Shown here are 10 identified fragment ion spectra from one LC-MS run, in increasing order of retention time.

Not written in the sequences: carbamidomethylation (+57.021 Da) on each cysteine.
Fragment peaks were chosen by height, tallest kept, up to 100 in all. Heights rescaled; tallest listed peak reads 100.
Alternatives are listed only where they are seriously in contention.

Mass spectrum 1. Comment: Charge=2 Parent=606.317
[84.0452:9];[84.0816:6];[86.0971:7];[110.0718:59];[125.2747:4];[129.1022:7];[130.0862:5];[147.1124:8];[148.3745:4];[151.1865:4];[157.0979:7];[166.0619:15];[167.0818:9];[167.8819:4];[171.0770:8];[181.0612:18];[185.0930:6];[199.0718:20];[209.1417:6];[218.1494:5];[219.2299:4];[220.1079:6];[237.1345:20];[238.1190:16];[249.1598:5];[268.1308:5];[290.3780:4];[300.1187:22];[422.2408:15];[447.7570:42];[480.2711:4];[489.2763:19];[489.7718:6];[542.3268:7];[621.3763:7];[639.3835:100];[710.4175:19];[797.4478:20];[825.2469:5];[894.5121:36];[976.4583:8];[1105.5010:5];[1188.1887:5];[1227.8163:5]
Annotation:
ion	m/z
y1+	147.1124
y2+	218.1494
y5+	542.3268
y6+	639.3835
y7+	710.4175
y8+	797.4478
y9+	894.5121
y9++	447.7570
y1-H2O+	129.1022
y1-NH3+	130.0862
y10-H2O++	489.2763
y10-NH3++	489.7718
b2-H2O+	199.0718
b3-H2O+	300.1187
b10-H2O+	976.4583
int. PS-CO	157.0979
int. PS-H2O	167.0818
int. PS	185.0930
int. PPNL	422.2408
immonium E-H2O	84.0452
immonium K-NH3	84.0816
immonium L/I	86.0971
Top candidate: ESTPSAPPNLAK - 0.99
Modifications: none
Elemental formula: C52H86N14O19
Backbone bonds with an ion: 7 of 11
Order taken from the database: E1-T3, P8-L10

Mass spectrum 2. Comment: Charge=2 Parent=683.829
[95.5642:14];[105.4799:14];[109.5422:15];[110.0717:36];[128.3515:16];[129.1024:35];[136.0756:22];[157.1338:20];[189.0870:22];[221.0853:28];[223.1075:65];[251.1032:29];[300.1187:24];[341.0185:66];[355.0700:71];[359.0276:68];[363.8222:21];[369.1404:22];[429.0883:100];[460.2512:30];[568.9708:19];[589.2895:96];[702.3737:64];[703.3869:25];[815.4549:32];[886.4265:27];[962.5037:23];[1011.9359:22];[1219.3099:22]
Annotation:
ion	m/z
y4+	460.2512
y5+	589.2895
y6+	702.3737
y7+	815.4549
y8+	962.5037
y1-H2O+	129.1024
b3-H2O+	300.1187
a2+	189.0870
Top candidate: DTTSM(+15.99)LIEANQK - 0.90
Modifications: oxidation on M5
Elemental formula: C55H95N15O23S
Backbone bonds with an ion: 5 of 11
Order taken from the database: D1-S4, A9-K12

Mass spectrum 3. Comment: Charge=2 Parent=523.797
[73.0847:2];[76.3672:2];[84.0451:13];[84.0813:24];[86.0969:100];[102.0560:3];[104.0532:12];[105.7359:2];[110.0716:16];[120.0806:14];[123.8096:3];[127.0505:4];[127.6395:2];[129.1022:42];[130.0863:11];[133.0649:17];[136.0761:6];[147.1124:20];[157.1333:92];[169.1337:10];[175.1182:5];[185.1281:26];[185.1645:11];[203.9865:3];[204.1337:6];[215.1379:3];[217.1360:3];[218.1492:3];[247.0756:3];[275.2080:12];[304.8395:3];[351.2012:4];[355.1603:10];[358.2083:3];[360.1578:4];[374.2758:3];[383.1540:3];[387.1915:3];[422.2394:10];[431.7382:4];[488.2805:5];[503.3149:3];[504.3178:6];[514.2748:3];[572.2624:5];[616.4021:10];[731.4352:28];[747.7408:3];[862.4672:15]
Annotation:
ion	m/z
y1+	147.1124
y2+	275.2080
y3+	374.2758
y4+	503.3149
y5+	616.4021
y6+	731.4352
y7+	862.4672
y7++	431.7382
y8++	488.2805
b2+	185.1281
y1-H2O+	129.1022
y1-NH3+	130.0863
a2+	157.1333
int. MD	247.0756
int. LMD	360.1578
immonium E-H2O	84.0451
immonium K-NH3	84.0813
immonium L/I	86.0969
immonium E	102.0560
immonium M	104.0532
Top candidate: ALMDLEVKK - 0.99
Modifications: none
Elemental formula: C46H83N11O14S
Backbone bonds with an ion: 8 of 8
Order taken from the database: none

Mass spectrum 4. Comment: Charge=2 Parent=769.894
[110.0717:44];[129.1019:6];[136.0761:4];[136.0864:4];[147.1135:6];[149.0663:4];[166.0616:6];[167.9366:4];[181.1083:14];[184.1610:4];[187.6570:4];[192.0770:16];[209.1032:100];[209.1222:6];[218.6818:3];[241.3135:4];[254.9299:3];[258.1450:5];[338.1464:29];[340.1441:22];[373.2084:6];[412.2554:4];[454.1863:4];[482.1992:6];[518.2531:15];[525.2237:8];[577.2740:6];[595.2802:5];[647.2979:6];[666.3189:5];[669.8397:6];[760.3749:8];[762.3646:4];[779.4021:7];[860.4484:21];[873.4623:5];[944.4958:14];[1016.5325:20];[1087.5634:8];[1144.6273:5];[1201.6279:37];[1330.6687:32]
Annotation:
ion	m/z
y1+	147.1135
y4+	518.2531
y5+	647.2979
y6+	760.3749
y7+	873.4623
y8+	944.4958
y10+	1144.6273
y11+	1201.6279
y12+	1330.6687
b2+	209.1032
b3+	338.1464
b5+	482.1992
b6+	595.2802
b7+	666.3189
b8+	779.4021
y1-H2O+	129.1019
y2-H2O+	258.1450
b6-H2O+	577.2740
a2+	181.1083
immonium H	110.0717
Top candidate: AHEGSIALLENQEK - 0.99
Modifications: none
Elemental formula: C65H107N19O24
Backbone bonds with an ion: 10 of 13
Order taken from the database: A1-H2, N11-E13
Probably mixed in: MAHNAGVSVEAELGR/2 at m/z 770.88, with b3+ 340.1441, b4+ 454.1863, b5+ 525.2237, y8+ 860.4484, y10+ 1016.5325, y11+ 1087.5634

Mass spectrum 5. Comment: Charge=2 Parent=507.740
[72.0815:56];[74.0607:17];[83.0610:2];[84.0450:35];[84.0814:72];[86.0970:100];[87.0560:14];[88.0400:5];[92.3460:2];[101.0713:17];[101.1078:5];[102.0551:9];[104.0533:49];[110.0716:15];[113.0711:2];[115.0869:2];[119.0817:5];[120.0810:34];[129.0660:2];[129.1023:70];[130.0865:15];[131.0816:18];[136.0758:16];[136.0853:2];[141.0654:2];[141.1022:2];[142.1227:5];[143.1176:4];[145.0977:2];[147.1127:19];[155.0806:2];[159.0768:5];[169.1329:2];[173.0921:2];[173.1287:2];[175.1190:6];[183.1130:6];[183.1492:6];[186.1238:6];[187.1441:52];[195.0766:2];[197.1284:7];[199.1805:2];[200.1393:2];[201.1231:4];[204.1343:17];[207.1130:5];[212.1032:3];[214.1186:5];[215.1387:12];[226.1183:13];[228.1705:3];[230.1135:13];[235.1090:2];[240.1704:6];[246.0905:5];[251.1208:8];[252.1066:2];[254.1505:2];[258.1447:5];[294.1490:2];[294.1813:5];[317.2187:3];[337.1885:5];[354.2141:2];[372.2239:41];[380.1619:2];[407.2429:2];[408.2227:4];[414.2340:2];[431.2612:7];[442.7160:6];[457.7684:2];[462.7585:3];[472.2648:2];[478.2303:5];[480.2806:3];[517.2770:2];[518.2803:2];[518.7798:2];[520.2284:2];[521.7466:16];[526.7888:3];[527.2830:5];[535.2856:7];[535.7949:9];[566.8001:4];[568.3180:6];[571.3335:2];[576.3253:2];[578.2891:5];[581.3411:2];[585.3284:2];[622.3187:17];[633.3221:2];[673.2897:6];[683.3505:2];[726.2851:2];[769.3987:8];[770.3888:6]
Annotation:
ion	m/z
y1+	147.1127
y3+	372.2239
y4+	535.2856
y5+	622.3187
b3+	246.0905
y1-H2O+	129.1023
y1-NH3+	130.0865
y2-NH3+	258.1447
y3-H2O+	354.2141
y4-H2O+	517.2770
a2+	87.0560
immonium Q-NH3	84.0450
immonium K-NH3	84.0814
immonium Q	101.0713
immonium K	101.1078
immonium M	104.0533
immonium F	120.0810
immonium Y	136.0758
Top candidate: GGMFSYPQK - 0.99
Modifications: none
Elemental formula: C46H67N11O13S
Backbone bonds with an ion: 5 of 8
Order taken from the database: G1-M3, P7-Q8

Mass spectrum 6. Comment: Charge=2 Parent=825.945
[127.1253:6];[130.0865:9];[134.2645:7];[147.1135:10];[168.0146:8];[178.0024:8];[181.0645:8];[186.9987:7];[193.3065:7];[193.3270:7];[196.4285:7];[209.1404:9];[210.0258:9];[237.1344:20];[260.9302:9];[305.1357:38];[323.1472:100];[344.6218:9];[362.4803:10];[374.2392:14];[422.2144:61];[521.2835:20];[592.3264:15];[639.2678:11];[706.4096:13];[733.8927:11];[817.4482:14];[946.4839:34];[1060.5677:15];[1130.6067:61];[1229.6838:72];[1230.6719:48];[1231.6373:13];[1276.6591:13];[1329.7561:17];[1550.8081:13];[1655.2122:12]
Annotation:
ion	m/z
y1+	147.1135
y3+	374.2392
y7+	817.4482
y8+	946.4839
y10+	1130.6067
y11+	1229.6838
b3+	323.1472
b4+	422.2144
b5+	521.2835
b6+	592.3264
y1-NH3+	130.0865
b3-H2O+	305.1357
int. HV-CO	209.1404
int. HV	237.1344
Top candidate: NAHVVALEESNINLK - 0.99
Modifications: none
Elemental formula: C71H119N21O24
Backbone bonds with an ion: 8 of 14
Order taken from the database: N1-H3, E9-I12, N13-L14

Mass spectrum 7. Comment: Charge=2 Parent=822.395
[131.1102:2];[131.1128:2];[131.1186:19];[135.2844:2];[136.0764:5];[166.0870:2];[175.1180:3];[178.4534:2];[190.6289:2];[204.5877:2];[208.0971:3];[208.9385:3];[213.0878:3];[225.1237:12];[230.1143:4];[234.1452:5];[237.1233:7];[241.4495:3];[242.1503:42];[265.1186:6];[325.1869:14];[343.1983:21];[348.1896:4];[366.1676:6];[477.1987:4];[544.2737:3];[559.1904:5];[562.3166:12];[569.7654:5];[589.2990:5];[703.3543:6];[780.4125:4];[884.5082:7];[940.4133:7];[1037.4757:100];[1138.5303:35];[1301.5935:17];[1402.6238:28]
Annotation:
ion	m/z
y2+	234.1452
y3+	348.1896
y5+	562.3166
y8+	940.4133
y9+	1037.4757
y10+	1138.5303
y10++	569.7654
y11+	1301.5935
y12+	1402.6238
b2+	242.1503
b3+	343.1983
b2-NH3+	225.1237
b3-H2O+	325.1869
b5-H2O+	589.2990
int. QT	230.1143
int. TY-CO	237.1233
int. TY	265.1186
int. TYT	366.1676
immonium Y	136.0764
Top candidate: LQTYTPSCMTLNSK - 0.99
Modifications: only the fixed ones
Elemental formula: C69H114N18O24S2
Backbone bonds with an ion: 8 of 13
Order taken from the database: L1-Q2, S7-M9, T10-L11, S13-K14

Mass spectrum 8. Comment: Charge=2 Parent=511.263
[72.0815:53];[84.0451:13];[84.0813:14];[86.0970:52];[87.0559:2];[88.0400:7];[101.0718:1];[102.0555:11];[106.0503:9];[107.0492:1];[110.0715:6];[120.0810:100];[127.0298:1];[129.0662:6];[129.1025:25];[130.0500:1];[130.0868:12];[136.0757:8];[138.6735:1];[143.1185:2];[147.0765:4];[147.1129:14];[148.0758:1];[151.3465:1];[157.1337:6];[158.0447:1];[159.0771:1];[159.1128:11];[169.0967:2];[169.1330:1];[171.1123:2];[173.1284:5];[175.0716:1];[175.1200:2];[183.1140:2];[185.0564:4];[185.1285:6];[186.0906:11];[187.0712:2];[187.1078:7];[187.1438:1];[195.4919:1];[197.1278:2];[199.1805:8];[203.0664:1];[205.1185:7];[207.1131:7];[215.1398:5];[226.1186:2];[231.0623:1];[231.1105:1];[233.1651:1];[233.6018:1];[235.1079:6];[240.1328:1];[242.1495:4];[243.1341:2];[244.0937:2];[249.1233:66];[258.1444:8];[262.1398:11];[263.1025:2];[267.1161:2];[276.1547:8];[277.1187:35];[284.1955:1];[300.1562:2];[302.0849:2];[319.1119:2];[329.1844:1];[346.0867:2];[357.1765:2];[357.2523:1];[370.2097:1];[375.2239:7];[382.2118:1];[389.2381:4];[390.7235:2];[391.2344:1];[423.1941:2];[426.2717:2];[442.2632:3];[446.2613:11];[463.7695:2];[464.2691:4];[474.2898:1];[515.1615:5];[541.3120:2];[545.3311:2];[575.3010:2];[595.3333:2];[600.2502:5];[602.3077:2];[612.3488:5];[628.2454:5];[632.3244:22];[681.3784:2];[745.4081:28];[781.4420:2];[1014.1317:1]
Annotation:
ion	m/z
y1+	147.1129
y2+	276.1547
y3+	389.2381
y4+	446.2613
y5+	575.3010
y6+	632.3244
y7+	745.4081
b2+	277.1187
y1-H2O+	129.1025
y1-NH3+	130.0868
y2-H2O+	258.1444
a2+	249.1233
int. LG-CO	143.1185
int. GE-CO	159.0771
int. LG	171.1123
int. GE	187.0712
int. EL-CO	215.1398
int. EL	243.1341
int. GEG	244.0937
int. ELG	300.1562
int. LGEG	357.1765
immonium E-H2O	84.0451
immonium K-NH3	84.0813
immonium L/I	86.0970
immonium E	102.0555
immonium F	120.0810
Top candidate: FELGEGIEK - 0.99
Modifications: none
Elemental formula: C46H72N10O16
Backbone bonds with an ion: 7 of 8
Order taken from the database: F1-E2

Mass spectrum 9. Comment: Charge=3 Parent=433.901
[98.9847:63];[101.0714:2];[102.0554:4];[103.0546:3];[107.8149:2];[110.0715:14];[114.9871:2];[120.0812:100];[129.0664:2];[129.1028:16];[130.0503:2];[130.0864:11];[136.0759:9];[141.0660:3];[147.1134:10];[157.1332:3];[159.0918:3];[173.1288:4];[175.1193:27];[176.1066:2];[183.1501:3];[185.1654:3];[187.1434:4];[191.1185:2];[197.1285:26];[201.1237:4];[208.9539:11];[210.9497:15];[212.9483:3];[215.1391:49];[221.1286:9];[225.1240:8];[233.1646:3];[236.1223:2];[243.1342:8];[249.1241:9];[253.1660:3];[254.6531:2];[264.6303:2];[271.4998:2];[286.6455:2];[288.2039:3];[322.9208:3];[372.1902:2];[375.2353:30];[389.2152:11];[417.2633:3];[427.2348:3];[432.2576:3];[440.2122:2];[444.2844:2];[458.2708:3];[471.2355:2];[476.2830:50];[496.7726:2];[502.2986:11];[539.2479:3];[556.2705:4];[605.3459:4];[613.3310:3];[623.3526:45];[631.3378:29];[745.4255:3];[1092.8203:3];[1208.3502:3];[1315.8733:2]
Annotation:
ion	m/z
y1+	175.1193
y3+	389.2152
y4+	502.2986
y5+	631.3378
b5+	427.2348
b6+	556.2705
y3-NH3+	372.1902
y5-H2O+	613.3310
b6-NH3+	539.2479
a2+	157.1332
immonium E	102.0554
Top candidate: IAGANEIEIVDR - 0.90
Modifications: none
Elemental formula: C55H94N16O20
Backbone bonds with an ion: 6 of 11
Order taken from the database: I1-N5, V10-D11

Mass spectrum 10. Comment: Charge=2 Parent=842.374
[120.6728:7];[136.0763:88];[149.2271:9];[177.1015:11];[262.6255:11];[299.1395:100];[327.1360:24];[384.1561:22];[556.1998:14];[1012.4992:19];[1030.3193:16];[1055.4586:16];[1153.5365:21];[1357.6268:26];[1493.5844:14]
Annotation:
ion	m/z
y9+	1153.5365
y11+	1357.6268
b2+	327.1360
b3+	384.1561
a2+	299.1395
immonium Y	136.0763
Top candidate: YYGFVDYNHTYNK - 0.90
Modifications: none
Elemental formula: C80H102N18O23
Backbone bonds with an ion: 3 of 12
Order taken from the database: V5-K13

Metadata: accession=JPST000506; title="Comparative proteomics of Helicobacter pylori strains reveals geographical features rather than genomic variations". Experimental condition: organism: Helicobacter pylori. The protein sample was treated with trypsin for digestion.